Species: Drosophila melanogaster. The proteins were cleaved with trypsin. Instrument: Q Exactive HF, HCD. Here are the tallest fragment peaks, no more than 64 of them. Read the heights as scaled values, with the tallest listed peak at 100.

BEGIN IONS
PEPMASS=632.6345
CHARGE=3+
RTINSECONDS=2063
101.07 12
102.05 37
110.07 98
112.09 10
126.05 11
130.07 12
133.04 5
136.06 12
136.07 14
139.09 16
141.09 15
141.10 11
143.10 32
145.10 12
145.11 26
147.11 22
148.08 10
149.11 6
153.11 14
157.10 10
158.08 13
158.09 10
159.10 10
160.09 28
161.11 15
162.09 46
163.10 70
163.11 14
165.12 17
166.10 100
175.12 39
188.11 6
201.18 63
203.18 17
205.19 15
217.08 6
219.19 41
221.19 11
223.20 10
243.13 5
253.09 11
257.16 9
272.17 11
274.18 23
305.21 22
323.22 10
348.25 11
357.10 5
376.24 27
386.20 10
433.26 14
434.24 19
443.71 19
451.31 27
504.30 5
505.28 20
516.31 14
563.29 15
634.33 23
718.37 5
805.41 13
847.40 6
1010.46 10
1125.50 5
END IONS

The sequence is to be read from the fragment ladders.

The precursor at m/z 632.6345, charge 3+, has a neutral mass of 1894.882 Da.

y ions, from the C-terminus, starting at water plus a proton (19.018):
y1 175.12: +156.10 = R
y2 274.18: +99.06 = V
y4 516.31: +242.13 = possibly E + L/I (order not shown)
y6 718.37: +202.06 = possibly A + M, or D + S (order not shown)
y7 847.40: +129.03 = E
y8 1010.46: +163.06 = Y
y9 1125.50: +115.04 = D
Step from the final y ion to the whole peptide (MH+): 770.39 = an unresolved gap

b ions, from the N-terminus, starting at a proton (1.007):
b1 376.24: +375.23 = A with the terminal +304.21
b2 505.28: +129.04 = E
b3 634.33: +129.05 = E

b 634.33 plus y 1125.50 differs from the neutral mass plus two protons by 137.07 = H

Putting the steps together: (itraq8)-AEEHDYE{202.06}{242.13}VR. This is not a full sequence.

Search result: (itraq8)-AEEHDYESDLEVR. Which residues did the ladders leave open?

SD accounts for the 202.06 gap (calc. 202.059).
LE accounts for the 242.13 gap (calc. 242.127).
The whole peptide comes to 1894.885 Da, against 1894.882 measured.

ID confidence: very high, 99%
Peak assignments:
102.05: E immonium
110.07: H immonium
112.09: R-NH3 immonium
136.07: Y immonium
158.09: y1-NH3
175.12: y1
257.16: y2-NH3
274.18: y2
348.25: a1
376.24: b1
386.20: b4²⁺
443.71: b5²⁺
505.28: b2
516.31: y4
634.33: b3
718.37: y6
847.40: y7
1010.46: y8
1125.50: y9